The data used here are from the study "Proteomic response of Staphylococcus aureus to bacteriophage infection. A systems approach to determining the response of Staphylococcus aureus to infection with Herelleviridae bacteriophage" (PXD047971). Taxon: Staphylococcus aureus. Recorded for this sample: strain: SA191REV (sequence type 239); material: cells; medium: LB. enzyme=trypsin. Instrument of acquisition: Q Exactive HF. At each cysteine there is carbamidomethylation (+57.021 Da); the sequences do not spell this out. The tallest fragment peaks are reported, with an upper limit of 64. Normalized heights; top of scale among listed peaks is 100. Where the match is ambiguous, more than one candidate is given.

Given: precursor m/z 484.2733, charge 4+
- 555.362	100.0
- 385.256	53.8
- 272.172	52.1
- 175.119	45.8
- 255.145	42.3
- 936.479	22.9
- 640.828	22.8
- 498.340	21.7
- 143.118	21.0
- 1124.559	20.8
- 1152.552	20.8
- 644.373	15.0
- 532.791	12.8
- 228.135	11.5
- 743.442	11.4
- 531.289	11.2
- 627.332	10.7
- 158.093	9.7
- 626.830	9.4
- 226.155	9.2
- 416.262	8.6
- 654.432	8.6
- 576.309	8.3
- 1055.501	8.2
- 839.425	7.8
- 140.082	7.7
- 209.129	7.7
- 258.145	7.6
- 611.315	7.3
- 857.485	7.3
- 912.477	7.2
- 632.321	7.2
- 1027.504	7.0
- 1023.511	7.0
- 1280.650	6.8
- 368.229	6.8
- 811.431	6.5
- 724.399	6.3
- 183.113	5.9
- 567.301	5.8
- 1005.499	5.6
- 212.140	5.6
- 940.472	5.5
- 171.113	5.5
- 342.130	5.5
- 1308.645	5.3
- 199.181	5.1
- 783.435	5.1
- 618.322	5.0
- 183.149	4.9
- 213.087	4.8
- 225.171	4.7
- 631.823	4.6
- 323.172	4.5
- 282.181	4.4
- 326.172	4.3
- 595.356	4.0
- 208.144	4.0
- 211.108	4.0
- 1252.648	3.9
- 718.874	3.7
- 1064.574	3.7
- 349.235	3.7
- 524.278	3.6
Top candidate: KPDEIRPLDSEVGILPR - firm
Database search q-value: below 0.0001 | Protein: Polyribonucleotide nucleotidyltransferase (pnp, Q99UJ8) | Location: 324-340 | Taxon: Staphylococcus aureus | Precursor neutral mass: 1933.064 Da | Stretches of unproven order: K1-P2, D3-D9
Identified fragments: 175.12 is y1 | 272.17 is y2 | 385.26 is y3 | 498.34 is y4 | 555.36 is y5 | 654.43 is y6 | 226.16 is b2 | 1064.57 is b9 | 532.79 is b9++ | 576.31 is b10++ | 1280.65 is b11 | 640.83 is b11++ | 718.87 is b13++ | 158.09 is y1-NH3 | 255.15 is y2-NH3 | 368.23 is y3-NH3 | 208.14 is b2-H2O | 209.13 is b2-NH3 | 323.17 is b3-H2O | 524.28 is b9-NH3++ | 567.30 is b10-H2O++ | 631.82 is b11-H2O++ | 632.32 is b11-NH3++ | 1252.65 is a11 | 143.12 is GI-CO internal | 171.11 is GI internal | 213.09 is PD internal | 326.17 is PLD internal | 342.13 is PDE internal | 611.32 is PDEIR internal